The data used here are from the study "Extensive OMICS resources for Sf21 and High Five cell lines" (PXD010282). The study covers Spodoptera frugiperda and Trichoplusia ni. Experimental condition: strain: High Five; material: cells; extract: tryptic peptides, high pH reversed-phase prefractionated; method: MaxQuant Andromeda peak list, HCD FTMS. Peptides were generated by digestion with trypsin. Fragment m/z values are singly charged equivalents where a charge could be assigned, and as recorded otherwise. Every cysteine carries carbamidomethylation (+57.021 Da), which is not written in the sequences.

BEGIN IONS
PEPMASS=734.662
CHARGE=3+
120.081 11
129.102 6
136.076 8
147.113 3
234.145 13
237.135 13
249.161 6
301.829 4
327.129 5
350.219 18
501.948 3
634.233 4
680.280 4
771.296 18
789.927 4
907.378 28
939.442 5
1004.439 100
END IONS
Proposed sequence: YIEESQMFGLPPMSDQDSK - 0.60
Measured neutral mass: 2200.964 Da
Interpreted peaks: 1004.439 y9; 907.378 y8; 234.145 y2; 120.081 imm. F; 136.076 imm. Y; 129.102 y1-18; 249.161 a2; 147.113 y1